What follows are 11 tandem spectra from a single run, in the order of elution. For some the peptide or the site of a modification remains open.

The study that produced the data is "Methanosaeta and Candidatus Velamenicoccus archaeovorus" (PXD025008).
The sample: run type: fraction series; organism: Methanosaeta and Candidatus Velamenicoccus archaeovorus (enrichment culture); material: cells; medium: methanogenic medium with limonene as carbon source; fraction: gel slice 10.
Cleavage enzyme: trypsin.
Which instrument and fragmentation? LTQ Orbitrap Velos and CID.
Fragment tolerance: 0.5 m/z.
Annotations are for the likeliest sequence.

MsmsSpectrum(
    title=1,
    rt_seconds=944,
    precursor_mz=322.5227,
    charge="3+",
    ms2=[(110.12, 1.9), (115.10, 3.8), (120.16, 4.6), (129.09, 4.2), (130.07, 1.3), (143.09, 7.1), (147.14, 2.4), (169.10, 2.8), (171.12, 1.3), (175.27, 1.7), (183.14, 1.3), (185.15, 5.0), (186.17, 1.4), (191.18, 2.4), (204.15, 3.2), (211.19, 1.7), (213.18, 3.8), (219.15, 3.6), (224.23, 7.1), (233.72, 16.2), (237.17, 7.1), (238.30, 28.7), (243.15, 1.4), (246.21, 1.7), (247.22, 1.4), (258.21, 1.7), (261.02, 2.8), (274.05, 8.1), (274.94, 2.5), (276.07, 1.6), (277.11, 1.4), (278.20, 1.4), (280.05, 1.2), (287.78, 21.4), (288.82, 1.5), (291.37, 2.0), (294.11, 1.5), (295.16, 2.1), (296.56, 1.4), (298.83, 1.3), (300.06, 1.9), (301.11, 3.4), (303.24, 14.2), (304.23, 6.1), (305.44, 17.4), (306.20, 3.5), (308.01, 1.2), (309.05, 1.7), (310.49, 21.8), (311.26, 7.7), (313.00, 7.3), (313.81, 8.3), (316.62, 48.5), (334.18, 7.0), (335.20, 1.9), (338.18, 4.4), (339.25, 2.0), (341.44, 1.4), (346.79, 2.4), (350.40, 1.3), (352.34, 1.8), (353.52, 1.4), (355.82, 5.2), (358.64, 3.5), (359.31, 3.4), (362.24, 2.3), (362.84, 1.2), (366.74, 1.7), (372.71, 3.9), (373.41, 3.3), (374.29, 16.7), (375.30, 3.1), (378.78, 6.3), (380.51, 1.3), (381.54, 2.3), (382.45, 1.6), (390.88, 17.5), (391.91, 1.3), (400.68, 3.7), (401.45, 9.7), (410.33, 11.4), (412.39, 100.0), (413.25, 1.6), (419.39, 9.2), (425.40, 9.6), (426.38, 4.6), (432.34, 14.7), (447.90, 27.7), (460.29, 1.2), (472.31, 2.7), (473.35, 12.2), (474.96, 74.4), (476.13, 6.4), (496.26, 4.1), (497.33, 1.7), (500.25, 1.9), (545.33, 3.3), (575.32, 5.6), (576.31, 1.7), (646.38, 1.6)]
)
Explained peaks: {"147.14": "y1 +K", "204.15": "y2 +G", "303.24": "y3 +V", "374.29": "y4 +A", "473.35": "y5 +V", "390.88": "y8(2+) +GIH", "419.39": "y9(2+) +G", "410.33": "b9(2+)", "238.30": "b5-H2O(2+)", "287.78": "b6-H2O(2+)", "401.45": "b9-H2O(2+)", "316.62": "precursor-H2O(3+)", "375.30": "y4 isotope"}
Match: QGGIHVAVGK (prob. 98%)
Formula: C42H72N14O12; Backbone bonds with an ion: 7 of 9; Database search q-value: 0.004; Order not shown by the fragments: G3-H5

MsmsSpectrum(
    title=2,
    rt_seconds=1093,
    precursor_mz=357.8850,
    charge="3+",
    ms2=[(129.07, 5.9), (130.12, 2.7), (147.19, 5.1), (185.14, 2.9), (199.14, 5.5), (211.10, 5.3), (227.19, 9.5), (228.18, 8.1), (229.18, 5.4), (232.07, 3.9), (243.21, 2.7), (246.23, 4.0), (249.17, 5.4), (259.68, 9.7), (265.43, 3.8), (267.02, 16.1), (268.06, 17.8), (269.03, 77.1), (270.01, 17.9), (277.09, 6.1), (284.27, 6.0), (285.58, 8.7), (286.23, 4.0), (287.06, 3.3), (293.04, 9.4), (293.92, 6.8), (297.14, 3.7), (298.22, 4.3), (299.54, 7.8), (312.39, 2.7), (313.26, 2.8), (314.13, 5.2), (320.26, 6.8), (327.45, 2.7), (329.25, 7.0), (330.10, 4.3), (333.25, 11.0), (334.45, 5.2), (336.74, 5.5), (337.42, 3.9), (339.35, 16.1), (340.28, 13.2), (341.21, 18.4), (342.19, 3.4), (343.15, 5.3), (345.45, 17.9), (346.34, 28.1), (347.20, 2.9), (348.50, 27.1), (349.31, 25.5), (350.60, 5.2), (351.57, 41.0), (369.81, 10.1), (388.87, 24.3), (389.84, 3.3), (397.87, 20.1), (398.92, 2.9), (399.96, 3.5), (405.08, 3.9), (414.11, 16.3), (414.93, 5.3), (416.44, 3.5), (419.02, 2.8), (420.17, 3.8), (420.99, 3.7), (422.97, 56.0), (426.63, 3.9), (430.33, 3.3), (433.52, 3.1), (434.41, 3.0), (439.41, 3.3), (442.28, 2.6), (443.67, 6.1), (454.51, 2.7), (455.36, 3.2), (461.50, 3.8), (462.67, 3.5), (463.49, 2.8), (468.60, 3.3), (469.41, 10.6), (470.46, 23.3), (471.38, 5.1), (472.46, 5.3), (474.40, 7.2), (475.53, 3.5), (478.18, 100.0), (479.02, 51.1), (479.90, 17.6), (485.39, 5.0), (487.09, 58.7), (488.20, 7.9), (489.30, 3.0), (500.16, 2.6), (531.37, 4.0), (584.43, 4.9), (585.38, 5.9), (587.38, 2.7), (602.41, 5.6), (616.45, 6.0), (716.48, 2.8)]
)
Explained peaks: {"147.19": "y1 +K", "246.23": "y2 +V", "345.45": "y3 +V", "587.38": "y5 +LE", "716.48": "y6 +E", "422.97": "y7(2+) +K", "487.09": "y8(2+) +Q"}
Match: VQKELEVVK (prob. 95%)
Formula: C48H86N12O15; Backbone bonds with an ion: 7 of 8; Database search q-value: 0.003; Order not shown by the fragments: L5-E6

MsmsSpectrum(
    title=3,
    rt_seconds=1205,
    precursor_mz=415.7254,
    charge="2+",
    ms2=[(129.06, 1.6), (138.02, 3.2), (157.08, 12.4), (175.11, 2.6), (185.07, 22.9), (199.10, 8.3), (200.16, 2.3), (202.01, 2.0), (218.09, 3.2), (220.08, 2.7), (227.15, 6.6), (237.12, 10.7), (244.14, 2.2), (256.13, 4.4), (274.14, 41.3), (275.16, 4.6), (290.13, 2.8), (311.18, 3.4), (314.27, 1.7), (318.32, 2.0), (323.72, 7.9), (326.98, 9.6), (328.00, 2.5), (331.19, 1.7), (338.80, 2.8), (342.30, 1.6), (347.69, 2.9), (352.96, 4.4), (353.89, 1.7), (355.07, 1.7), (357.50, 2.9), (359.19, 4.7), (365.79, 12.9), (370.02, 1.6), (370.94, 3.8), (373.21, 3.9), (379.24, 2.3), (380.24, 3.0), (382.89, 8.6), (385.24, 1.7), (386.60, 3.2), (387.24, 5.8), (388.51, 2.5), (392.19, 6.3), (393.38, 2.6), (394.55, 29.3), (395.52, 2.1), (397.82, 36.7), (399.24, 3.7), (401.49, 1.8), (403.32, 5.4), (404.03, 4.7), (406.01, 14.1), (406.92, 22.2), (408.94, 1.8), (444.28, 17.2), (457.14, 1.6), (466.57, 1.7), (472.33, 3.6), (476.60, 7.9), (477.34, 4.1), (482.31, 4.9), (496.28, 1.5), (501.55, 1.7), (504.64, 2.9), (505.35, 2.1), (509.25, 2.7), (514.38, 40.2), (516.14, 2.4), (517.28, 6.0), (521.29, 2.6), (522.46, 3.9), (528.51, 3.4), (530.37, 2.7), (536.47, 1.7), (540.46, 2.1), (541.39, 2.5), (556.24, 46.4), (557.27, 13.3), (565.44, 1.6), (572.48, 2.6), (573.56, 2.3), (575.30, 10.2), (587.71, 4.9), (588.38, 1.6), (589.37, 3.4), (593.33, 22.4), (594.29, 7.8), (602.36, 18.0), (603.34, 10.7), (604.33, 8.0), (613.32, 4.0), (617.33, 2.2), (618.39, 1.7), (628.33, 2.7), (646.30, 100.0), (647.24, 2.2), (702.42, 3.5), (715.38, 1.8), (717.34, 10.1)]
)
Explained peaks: {"218.09": "y2 +AK", "444.28": "y4 +PE", "575.30": "y5 +M", "646.30": "y6 +A", "717.34": "y7 +A", "185.07": "b2 +LA", "256.13": "b3 +A", "387.24": "b4 +M", "613.32": "b6 +PE", "628.33": "y6-H2O", "157.08": "a2", "406.92": "precursor-H2O(2+)", "647.24": "y6 isotope"}
Match: LAAMPEAK (prob. 90%)
Formula: C36H63N9O11S; Backbone bonds with an ion: 5 of 7; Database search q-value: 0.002; Order not shown by the fragments: P5-E6, A7-K8

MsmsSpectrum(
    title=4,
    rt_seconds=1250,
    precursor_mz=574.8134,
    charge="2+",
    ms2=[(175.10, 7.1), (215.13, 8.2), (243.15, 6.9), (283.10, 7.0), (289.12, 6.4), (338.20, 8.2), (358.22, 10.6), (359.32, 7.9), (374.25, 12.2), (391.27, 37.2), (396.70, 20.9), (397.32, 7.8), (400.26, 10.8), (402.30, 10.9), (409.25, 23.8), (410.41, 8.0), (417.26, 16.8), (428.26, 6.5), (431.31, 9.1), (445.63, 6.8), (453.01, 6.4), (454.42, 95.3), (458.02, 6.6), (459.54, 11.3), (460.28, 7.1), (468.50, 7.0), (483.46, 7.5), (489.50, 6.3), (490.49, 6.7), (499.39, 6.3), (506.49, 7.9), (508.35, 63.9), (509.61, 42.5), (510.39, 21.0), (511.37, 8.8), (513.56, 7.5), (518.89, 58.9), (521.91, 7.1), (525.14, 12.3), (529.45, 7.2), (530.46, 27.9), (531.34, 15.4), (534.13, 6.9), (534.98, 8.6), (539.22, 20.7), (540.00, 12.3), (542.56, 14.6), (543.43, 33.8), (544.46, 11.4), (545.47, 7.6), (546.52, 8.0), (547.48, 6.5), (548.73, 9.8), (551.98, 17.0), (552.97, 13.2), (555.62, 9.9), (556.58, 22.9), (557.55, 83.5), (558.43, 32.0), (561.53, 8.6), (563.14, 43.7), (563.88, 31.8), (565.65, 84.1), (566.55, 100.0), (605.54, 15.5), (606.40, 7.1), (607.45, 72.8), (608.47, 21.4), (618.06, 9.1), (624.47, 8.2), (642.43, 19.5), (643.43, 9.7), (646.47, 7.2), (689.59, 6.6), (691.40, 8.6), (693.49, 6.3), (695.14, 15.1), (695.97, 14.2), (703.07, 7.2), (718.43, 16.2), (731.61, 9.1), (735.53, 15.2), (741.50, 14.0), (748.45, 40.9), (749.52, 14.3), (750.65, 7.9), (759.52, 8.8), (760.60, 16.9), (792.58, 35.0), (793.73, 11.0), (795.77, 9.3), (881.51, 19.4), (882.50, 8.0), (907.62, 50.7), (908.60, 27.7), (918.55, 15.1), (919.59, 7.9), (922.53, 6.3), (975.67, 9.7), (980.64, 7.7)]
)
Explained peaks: no ion series assigned
Match: unassigned

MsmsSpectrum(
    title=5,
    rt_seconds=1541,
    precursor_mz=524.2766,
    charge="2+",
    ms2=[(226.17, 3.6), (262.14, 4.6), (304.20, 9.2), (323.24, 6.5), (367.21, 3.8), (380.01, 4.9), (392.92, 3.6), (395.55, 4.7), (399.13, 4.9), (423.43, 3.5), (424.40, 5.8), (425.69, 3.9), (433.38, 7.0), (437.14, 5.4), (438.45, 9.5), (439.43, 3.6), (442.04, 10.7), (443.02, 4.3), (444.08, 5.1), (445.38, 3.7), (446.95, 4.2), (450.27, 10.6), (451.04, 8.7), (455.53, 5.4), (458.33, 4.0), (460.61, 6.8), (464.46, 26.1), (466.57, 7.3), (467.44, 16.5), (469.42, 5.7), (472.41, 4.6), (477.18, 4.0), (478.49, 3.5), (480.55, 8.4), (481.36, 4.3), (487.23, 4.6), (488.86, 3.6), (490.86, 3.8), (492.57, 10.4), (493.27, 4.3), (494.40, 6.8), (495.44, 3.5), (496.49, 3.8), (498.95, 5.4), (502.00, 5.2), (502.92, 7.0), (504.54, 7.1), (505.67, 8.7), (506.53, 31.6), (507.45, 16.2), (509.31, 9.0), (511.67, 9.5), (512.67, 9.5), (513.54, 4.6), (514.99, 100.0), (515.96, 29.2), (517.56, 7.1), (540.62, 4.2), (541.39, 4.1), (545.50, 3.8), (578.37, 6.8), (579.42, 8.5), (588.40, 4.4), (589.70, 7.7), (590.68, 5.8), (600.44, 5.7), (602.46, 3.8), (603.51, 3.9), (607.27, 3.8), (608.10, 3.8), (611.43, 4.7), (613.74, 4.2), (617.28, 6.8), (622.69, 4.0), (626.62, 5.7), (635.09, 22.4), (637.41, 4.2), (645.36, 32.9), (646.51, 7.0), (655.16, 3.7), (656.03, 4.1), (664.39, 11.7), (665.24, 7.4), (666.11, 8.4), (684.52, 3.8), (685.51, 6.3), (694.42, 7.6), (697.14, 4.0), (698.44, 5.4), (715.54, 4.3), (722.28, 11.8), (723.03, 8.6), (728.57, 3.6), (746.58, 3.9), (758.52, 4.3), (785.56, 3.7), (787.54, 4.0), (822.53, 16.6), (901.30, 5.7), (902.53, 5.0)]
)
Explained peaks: no ion series assigned
Match: unknown

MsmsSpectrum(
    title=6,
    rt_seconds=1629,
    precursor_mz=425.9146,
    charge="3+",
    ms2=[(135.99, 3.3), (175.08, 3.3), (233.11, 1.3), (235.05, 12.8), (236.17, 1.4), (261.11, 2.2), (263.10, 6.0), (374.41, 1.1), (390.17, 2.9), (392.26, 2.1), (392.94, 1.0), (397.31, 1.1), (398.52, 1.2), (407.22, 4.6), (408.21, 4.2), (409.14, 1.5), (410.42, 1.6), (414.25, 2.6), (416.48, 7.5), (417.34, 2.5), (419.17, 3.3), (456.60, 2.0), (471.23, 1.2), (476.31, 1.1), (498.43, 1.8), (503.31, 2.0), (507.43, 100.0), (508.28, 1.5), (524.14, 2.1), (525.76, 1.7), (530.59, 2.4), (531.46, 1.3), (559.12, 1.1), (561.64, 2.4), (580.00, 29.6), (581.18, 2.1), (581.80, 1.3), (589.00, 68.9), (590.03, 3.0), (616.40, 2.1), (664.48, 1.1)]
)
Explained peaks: {"392.26": "y7(2+)", "507.43": "y9(2+) +TE", "589.00": "y10(2+) +Y", "263.10": "b2 +VY", "580.00": "y10-H2O(2+)", "235.05": "a2", "135.99": "imm Y"}
Match: VYTEAIKPNLK (prob. 95%)
Formula: C59H98N14O17; Backbone bonds with an ion: 3 of 10; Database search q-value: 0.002; Order not shown by the fragments: T3-E4, A5-K11

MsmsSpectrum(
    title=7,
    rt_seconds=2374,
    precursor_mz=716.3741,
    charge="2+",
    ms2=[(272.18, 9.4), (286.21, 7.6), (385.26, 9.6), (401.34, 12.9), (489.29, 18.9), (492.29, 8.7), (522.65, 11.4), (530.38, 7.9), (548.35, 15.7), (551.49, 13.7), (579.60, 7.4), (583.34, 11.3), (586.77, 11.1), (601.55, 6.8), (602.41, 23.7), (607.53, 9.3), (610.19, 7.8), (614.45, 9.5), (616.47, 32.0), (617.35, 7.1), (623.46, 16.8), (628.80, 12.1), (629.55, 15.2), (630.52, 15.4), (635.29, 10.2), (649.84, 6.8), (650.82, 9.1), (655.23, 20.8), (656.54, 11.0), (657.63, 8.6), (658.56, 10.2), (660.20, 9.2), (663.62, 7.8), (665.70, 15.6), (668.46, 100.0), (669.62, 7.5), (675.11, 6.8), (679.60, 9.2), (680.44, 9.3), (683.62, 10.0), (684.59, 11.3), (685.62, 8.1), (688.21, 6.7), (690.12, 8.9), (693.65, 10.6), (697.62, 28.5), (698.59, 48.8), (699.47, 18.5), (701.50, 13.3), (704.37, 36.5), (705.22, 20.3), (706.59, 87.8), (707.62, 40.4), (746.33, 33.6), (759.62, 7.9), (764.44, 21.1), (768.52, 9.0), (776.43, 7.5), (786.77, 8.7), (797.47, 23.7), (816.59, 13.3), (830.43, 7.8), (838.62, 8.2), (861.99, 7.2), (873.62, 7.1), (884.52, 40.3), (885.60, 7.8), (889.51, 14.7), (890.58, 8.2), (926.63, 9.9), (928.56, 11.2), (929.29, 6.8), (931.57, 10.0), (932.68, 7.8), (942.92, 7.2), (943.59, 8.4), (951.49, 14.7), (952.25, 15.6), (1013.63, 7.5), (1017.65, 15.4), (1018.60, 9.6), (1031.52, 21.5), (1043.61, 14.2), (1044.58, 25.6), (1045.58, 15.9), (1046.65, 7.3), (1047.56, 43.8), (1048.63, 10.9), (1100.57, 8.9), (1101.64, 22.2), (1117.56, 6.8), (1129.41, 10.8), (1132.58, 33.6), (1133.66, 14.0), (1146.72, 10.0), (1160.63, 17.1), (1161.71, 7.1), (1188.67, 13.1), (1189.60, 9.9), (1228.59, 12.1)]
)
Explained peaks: {"272.18": "y2 +PR", "401.34": "y3 +E", "668.46": "y6 +PGL", "797.47": "y7 +E", "884.52": "y8 +S", "1047.56": "y9 +Y", "1146.72": "y10 +V", "623.46": "y11(2+) +V", "286.21": "b3 +SVV", "385.26": "b4 +V", "548.35": "b5 +Y", "635.29": "b6 +S", "764.44": "b7 +E", "1031.52": "b10 +PGL", "1160.63": "b11 +E", "530.38": "b5-H2O", "746.33": "b7-H2O", "1013.63": "b10-H2O", "669.62": "y6 isotope", "885.60": "y8 isotope", "1048.63": "y9 isotope", "1161.71": "b11 isotope"}
Match: SVVVYSEPGLEPR (prob. 90%)
Formula: C64H102N16O21; Backbone bonds with an ion: 8 of 12; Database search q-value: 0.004; Order not shown by the fragments: S1-V2, P8-L10, P12-R13

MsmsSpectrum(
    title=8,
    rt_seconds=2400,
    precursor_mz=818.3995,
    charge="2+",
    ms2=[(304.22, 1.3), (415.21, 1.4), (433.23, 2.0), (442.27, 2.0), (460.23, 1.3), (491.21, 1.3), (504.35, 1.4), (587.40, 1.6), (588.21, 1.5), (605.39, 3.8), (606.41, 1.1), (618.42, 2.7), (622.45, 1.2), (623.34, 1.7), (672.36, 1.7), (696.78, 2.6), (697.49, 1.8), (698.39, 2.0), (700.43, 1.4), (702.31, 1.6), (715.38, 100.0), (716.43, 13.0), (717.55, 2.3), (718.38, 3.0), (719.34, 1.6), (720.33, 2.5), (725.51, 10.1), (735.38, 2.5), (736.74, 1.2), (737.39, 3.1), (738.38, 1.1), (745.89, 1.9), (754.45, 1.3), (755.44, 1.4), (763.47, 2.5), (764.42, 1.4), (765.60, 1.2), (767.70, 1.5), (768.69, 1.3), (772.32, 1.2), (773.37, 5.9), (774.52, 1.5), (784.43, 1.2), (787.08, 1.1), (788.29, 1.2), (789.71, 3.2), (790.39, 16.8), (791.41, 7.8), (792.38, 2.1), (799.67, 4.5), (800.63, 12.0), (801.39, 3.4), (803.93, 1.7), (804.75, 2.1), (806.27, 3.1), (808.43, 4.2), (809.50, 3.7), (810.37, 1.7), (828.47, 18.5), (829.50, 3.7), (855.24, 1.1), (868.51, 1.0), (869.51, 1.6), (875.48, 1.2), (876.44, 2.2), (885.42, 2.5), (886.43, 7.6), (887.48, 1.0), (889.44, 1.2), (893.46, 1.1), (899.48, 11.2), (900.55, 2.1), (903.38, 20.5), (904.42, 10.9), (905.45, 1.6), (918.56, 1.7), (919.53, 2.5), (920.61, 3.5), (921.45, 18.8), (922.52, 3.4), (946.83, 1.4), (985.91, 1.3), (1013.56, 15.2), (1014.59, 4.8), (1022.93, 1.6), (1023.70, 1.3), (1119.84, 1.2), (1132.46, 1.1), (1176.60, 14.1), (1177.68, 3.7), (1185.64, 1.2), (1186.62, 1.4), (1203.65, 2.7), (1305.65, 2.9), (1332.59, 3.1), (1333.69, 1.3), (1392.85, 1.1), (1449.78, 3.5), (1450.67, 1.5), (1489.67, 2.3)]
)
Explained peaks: no ion series assigned
Match: unknown

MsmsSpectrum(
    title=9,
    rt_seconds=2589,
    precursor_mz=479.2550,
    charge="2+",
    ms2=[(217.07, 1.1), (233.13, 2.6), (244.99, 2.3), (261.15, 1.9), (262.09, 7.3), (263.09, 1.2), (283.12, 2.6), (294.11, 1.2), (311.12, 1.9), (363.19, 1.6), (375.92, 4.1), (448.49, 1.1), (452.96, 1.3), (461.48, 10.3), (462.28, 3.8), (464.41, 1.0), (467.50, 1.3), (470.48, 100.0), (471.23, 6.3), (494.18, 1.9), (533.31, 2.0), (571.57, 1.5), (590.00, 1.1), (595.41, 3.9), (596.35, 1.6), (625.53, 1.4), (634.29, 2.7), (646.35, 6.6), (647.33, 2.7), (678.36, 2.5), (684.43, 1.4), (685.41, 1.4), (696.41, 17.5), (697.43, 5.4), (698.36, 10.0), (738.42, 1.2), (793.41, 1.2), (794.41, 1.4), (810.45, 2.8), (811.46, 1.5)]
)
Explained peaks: {"595.41": "y5", "696.41": "y6 +T", "810.45": "y7 +N", "262.09": "b2 +FN", "678.36": "y6-H2O", "244.99": "b2-NH3", "646.35": "b6-H2O", "470.48": "precursor-H2O(2+)", "596.35": "y5 isotope", "697.43": "y6 isotope"}
Match: FNTTSLFK (prob. 98%)
Formula: C45H68N10O13; Backbone bonds with an ion: 3 of 7; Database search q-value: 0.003; Order not shown by the fragments: T4-K8

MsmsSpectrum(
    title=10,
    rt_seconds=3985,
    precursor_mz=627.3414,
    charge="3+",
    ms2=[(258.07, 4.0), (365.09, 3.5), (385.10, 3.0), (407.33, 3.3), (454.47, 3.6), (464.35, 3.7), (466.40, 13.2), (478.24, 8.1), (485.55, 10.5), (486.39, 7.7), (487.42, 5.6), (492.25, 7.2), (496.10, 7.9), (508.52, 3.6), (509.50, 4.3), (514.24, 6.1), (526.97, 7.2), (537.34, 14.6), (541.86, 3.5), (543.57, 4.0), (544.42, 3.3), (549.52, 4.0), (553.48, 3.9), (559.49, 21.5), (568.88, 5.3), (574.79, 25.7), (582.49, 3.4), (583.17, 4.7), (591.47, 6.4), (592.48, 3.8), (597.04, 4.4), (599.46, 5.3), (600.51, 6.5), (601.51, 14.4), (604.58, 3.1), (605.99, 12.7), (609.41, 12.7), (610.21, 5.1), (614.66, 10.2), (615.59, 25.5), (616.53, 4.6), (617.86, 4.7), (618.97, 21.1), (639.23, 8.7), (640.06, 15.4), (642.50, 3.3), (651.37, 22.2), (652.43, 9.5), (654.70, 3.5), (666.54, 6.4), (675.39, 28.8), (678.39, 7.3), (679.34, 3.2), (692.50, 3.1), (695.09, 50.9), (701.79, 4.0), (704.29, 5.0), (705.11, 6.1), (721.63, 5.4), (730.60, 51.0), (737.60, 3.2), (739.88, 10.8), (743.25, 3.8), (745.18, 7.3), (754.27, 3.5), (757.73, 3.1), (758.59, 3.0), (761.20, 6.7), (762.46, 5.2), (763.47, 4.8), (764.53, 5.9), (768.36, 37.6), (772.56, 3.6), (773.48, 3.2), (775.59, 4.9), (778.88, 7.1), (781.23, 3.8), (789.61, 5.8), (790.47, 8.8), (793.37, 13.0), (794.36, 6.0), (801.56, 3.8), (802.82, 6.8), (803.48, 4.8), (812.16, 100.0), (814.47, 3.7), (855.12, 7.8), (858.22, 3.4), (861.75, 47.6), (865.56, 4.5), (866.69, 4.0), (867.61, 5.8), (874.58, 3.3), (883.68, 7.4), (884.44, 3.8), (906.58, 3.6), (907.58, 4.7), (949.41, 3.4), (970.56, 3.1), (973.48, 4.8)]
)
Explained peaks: {"478.24": "y4", "559.49": "y9(2+)", "695.09": "y12(2+) +GTL", "730.60": "y13(2+) +A", "812.16": "y14(2+) +Y", "861.75": "y15(2+) +V", "574.79": "y15(3+)", "258.07": "b3 +SAV", "492.25": "b5 +YA", "949.41": "b9", "466.40": "y8(2+) or b9-H2O(2+)"}
Match: SAVYAGTLWPDKIFGRV (prob. 95%)
Formula: C89H134N22O23; Backbone bonds with an ion: 7 of 16; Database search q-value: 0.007; Order not shown by the fragments: S1-A2, G6-L8, P10-I13, F14-V17

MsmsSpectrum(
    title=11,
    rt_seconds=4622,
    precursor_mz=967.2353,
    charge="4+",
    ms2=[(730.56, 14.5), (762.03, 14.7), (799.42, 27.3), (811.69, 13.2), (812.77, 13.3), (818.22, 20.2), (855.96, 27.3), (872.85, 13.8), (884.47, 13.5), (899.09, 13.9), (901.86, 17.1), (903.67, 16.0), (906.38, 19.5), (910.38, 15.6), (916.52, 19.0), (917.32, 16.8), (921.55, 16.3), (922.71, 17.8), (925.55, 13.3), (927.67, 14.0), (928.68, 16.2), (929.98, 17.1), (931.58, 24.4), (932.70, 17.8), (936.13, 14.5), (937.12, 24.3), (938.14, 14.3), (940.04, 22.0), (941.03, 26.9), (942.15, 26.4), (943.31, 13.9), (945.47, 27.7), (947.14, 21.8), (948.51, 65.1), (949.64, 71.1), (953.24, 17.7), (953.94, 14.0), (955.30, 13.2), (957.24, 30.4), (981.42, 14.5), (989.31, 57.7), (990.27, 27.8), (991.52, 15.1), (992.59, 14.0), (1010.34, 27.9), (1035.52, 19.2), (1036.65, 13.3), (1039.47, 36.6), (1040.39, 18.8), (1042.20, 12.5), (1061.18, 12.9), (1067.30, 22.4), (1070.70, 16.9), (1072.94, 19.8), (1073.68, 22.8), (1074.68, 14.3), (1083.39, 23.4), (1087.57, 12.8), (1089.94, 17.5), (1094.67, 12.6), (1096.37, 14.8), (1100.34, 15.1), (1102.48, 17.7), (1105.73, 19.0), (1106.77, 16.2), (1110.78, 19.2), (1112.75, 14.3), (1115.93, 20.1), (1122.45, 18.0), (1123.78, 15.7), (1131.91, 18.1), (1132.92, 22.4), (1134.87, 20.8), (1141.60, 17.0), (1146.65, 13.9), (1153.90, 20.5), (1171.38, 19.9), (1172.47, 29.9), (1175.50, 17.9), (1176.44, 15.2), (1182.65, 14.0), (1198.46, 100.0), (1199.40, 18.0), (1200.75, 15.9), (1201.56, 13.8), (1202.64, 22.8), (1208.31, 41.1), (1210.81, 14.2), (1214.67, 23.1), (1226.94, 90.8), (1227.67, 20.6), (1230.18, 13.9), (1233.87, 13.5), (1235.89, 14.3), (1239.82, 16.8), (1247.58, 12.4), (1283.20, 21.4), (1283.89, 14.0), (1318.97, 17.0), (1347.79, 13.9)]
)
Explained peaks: no ion series assigned
Match: no confident match